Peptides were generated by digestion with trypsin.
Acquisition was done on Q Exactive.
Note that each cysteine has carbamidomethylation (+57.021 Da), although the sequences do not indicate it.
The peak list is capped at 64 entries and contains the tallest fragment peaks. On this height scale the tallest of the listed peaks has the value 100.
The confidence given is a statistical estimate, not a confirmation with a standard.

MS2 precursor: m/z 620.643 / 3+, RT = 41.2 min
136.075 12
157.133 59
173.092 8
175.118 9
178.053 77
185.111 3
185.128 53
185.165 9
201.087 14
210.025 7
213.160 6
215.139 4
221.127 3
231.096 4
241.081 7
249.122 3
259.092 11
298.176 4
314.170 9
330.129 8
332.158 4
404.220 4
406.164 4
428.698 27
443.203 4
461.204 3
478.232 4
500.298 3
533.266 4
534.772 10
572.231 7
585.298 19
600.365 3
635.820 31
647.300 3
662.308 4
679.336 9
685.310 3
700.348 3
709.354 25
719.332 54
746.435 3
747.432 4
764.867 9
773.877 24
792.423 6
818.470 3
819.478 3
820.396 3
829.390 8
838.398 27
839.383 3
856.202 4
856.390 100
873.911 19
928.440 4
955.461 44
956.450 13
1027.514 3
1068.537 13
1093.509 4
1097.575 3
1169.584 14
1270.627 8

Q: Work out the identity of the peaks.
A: a2+ at 157.133 | internal AE-CO at 173.092 | y1+ at 175.118 | b2+ at 185.128 | internal LV-CO at 185.165 | internal AE at 201.087 | internal LV at 213.160 | internal TL at 215.139 | internal FT-CO at 221.127 | internal EE-CO at 231.096 | internal EE-H2O at 241.081 | internal FT at 249.122 | internal EE at 259.092 | b3+ at 314.170 | internal AEE at 330.129 | y3+ at 404.220 | y7++ at 428.698 | y8++ at 478.232 | y4+ at 533.266 | y9++ at 534.772 | y10++ at 585.298 | y11++ at 635.820 | y5+ at 662.308 | y12-H2O++ at 700.348 | y12++ at 709.354 | y6+ at 719.332 | y13-H2O++ at 764.867 | y13++ at 773.877 | y14-H2O++ at 829.390 | y14++ at 838.398 | y7+ at 856.390 | y15++ at 873.911 | y8+ at 955.461 | y9+ at 1068.537 | y10+ at 1169.584 | y11+ at 1270.627

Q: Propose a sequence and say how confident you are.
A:
  LAEEFTTLVHGEEQTR (firm, 99%)

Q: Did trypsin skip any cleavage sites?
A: No, none.